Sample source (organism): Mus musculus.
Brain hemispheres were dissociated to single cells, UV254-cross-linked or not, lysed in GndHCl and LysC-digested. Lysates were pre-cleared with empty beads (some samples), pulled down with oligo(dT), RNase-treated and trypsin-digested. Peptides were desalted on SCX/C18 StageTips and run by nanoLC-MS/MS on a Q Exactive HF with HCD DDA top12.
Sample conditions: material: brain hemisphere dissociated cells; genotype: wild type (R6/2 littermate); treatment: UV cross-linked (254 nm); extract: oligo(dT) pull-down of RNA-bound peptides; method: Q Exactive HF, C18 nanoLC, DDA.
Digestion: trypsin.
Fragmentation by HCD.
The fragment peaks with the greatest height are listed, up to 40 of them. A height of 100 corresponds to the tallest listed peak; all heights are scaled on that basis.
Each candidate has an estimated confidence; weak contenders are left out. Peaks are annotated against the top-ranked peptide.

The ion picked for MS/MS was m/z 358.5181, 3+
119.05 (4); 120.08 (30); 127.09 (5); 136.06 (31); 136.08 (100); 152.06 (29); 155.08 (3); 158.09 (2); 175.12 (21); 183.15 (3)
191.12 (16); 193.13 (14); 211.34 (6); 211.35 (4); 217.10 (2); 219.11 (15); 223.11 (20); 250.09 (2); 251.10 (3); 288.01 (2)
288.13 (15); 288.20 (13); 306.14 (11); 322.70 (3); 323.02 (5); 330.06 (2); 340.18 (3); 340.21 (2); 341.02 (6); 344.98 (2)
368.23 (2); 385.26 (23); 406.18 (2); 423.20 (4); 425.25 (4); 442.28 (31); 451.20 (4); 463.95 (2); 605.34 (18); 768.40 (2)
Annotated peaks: y(1) +R 175.12, y(2) +L 288.20, y(3) +P 385.26, y(3) 2+ 193.13, y(4) +G 442.28, y(5) +Y 605.34, y(6) +Y 768.40, b(2) +AF 219.11, b(3) +S 306.14, y(1)-NH3 158.09, y(3)-NH3 368.23, y(4)-NH3 425.25, b(3)-H2O 288.13, b(4)-H2O 451.20, a(2) 191.12, internal GP-CO 127.09, internal GP 155.08, internal SY-CO 223.11, internal SY 251.10, imm F 120.08, imm Y 136.08
ID: AFSYYGPLR
Confidence in the match: 0.99
Mods: none
Chemical formula: C52H72N12O13
Share of listed intensity explained: 75%
Bond coverage: 7 of 8
Protein: Serine/arginine-rich splicing factor 7 (Srsf7, Q8BL97)
Taxon: Mus musculus
Measured neutral mass: 1072.532 Da
Order not shown by the fragments: A1-F2